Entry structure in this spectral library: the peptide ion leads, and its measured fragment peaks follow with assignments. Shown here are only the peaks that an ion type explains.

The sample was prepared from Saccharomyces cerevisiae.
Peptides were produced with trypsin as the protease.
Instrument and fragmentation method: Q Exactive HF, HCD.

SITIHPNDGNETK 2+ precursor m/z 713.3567
[
110.072  38 <imm. H>;
129.102  46 <y1-H2O>;
130.086  20 <y1-NH3>;
147.113  36 <y1>;
173.128  75 <a2>;
201.123  27 <b2>;
248.160  25 <y2>;
284.161  24 <b3-H2O>;
302.171  22 <b3>;
352.197  11 <int(TIH)>;
497.222  10 <y9-H2O++>;
506.226  16 <y9++>;
524.318  16 <a5>;
548.266  13 <y5>;
552.314  19 <b5>;
613.293  10 <y11++>;
704.346  11 <precursor-H2O++>;
874.391  100 <y8>;
993.447  21 <y9-H2O>;
1011.452  19 <y9>
]
ID confidence: 0.90

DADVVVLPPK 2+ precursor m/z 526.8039
[
129.102  24 <y1-H2O>;
130.087  8 <y1-NH3>;
147.113  19 <y1>;
159.076  44 <a2>;
187.071  30 <b2>;
244.166  21 <y2>;
314.172  9 <int(DVV)>;
341.218  100 <y3>;
373.173  7 <a4>;
401.167  11 <b4>;
454.303  11 <y4>;
500.234  6 <b5>;
553.370  7 <y5>;
652.440  15 <y6>
]
ID confidence: 0.99

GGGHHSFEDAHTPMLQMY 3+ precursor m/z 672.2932
[
101.071  36 <imm. Q>;
104.053  100 <imm. M>;
110.072  54 <imm. H>;
120.081  27 <imm. F>;
136.076  97 <imm. Y>;
182.081  100 <y1>;
201.106  16 <int(PM-CO)>;
229.099  33 <int(PM)>;
242.150  12 <int(LQ)>;
281.136  15 <a4>;
309.130  21 <b4>;
313.121  41 <y2>;
342.182  20 <int(PML)>;
418.195  12 <a5>;
446.189  16 <b5>;
470.243  24 <int(PMLQ)>;
566.732  21 <b11++>;
608.250  23 <b12-H2O++>;
617.255  55 <b12++>;
656.773  11 <b13-H2O++>;
665.783  12 <b13++>;
722.295  20 <b14-H2O++>;
731.302  59 <b14++>;
778.840  11 <b15-H2O++>;
787.846  21 <b15++>;
843.365  10 <b16-NH3++>;
851.872  13 <b16++>;
924.362  16 <b9>;
995.396  15 <b10>;
1132.457  13 <b11>;
1233.505  17 <b12>
]
ID confidence: 0.90